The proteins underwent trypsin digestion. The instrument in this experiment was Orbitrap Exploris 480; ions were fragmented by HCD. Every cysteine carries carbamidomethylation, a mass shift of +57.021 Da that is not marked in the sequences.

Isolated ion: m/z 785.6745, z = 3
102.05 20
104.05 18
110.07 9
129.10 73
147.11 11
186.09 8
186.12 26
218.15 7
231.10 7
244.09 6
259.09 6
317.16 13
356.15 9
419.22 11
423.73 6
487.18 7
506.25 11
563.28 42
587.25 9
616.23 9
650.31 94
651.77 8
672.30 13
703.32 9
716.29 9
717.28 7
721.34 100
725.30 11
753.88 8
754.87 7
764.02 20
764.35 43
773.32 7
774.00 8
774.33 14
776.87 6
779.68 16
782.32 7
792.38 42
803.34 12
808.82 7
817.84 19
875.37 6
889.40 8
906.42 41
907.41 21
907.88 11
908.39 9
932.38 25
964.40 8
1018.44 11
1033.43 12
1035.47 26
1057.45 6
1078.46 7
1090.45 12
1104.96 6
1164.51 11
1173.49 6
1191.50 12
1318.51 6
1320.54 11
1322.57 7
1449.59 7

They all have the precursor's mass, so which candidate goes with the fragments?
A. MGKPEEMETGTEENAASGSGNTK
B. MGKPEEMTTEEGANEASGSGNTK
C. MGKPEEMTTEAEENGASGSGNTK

MGKPEEMETGTEENAASGSGNTK, listed as A. Matching b and y ions: 23 for A, 13 for B and 11 for C.

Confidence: 99%
Ions assigned:
* 102.05 = immonium E
* 104.05 = immonium M
* 129.10 = y1-H2O
* 147.11 = y1
* 186.09 = NA internal
* 186.12 = GK internal
* 231.10 = ET internal
* 244.09 = EN internal
* 259.09 = EE internal
* 317.16 = b3
* 356.15 = PEE internal
* 419.22 = y4
* 487.18 = PEEM internal
* 506.25 = y5
* 563.28 = y6
* 587.25 = b11-H2O(2+)
* 616.23 = PEEME internal
* 650.31 = y7
* 651.77 = b12-H2O(2+)
* 672.30 = b6
* 716.29 = b13-H2O(2+)
* 721.34 = y8
* 725.30 = b13(2+)
* 782.32 = b14(2+)
* 792.38 = y9
* 803.34 = b7
* 808.82 = b15-H2O(2+)
* 817.84 = b15(2+)
* 889.40 = y10-NH3
* 906.42 = y10
* 932.38 = b8
* 1018.44 = y11-NH3
* 1033.43 = b9
* 1035.47 = y11
* 1090.45 = b10
* 1164.51 = y12
* 1173.49 = b11-H2O
* 1191.50 = b11
* 1320.54 = b12
* 1322.57 = y14
* 1449.59 = b13